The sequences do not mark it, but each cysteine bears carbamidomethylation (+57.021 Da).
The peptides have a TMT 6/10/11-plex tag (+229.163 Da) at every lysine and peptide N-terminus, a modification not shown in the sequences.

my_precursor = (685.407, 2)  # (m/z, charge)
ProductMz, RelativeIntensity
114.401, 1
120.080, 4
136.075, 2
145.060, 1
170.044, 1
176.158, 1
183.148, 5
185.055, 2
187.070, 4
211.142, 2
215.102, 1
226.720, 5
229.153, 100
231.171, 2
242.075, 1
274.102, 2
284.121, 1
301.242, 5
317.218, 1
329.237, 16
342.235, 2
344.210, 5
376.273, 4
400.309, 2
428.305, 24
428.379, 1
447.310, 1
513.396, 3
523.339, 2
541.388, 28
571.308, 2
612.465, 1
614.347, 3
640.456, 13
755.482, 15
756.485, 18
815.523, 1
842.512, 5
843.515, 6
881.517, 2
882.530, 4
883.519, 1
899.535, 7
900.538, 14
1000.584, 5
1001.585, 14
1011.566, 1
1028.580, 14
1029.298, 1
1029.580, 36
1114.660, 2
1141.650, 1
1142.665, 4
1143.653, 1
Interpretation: VVIVDSGELPL (very high)
Modifications: only the fixed ones
Chemical formula: C60[13C]4H109N12[15N]O19
Theoretical neutral mass: 1368.8067 Da
Explained intensity: 63%
Cleavages seen: 9 of 10
Protein match: Peptidyl-prolyl cis-trans isomerase CYP20-1 (CYP20-1, Q9SP02)
Matched peaks:
ion	m/z
y2	229.153
y3	342.235
b1	329.237
b2	428.305
b3	541.388
b4	640.456
b5	755.482
b6	842.512
b7	899.535
b8	1028.580
b9	1141.650
y2-H2O	211.142
b7-H2O	881.517
a1	301.242
a2	400.309
a3	513.396
a4	612.465
a8	1000.584
internal-SG	145.060
internal-GE	187.070
internal-VD	215.102
internal-SGE	274.102

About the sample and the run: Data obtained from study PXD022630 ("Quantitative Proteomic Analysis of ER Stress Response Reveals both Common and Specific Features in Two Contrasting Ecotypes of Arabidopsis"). The sample under study is from Arabidopsis thaliana. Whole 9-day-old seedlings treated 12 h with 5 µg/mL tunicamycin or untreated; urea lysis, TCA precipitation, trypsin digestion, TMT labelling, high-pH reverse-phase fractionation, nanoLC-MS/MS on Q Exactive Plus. Sample details: material: whole seedlings. Peptides were generated by digestion with trypsin. The experiment used HCD for fragmentation.